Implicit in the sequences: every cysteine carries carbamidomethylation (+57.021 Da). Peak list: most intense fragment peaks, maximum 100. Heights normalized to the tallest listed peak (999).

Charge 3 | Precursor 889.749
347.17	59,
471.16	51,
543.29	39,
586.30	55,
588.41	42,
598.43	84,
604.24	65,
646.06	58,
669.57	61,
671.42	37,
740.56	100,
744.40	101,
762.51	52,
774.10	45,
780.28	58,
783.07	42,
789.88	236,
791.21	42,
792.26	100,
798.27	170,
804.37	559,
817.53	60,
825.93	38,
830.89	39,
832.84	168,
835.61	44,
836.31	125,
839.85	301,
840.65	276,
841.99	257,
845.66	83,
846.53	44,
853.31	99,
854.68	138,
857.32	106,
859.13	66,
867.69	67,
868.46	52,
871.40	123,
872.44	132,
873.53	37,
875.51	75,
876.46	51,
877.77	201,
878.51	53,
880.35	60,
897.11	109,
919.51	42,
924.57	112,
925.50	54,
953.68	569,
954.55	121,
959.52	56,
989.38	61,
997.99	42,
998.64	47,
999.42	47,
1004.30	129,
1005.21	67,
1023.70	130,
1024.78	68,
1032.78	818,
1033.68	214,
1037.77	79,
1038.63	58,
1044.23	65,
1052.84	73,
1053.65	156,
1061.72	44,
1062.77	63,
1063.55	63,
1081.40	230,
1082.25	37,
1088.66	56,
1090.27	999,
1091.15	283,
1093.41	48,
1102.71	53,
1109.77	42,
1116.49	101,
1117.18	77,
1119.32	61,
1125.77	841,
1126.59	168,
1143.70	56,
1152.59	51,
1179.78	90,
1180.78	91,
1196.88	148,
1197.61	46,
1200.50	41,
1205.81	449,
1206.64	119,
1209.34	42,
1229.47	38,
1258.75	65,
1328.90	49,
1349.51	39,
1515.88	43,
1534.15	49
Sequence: GSICADGTINPQYFSHTDDAAVLSK 99%
Modified residues: only the fixed ones
Formula: C114H175N31O41S
Monoisotopic mass: 2666.2282 Da
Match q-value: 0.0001
Taxon: Trypanosoma brucei
Residues the ladder does not order: G1-S2, P11-Y13, S15-H16, T17-D19, A20-V22, L23-K25
Interpreted peaks: 347.17: y3, 588.41: y6, 919.51: y9, 1143.70: y11, 646.06: y12(2+), 839.85: y15(2+), 897.11: y16(2+), 598.43: y16(3+), 953.68: y17(2+), 1004.30: y18(2+), 1032.78: y19(2+), 1090.27: y20(2+), 1125.77: y21(2+), 1205.81: y22(2+), 804.37: y22(3+), 841.99: y23(3+), 604.24: b6, 989.38: b10, 1023.70: y19-18(2+), 1116.49: y21-18(2+), 471.16: b5-18, 586.30: b6-18, 744.40: b8-18, 857.32: b9-18

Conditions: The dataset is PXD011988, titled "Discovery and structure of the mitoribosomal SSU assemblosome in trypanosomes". Material from Trypanosoma brucei brucei TREU927 was analysed. The sample: strain: TREU927; material: affinity-purified mitoribosomal small subunit assembly intermediate. Proteolytic enzyme: trypsin. The data come from LTQ Orbitrap Elite. Fragment tolerance: 0.5 m/z.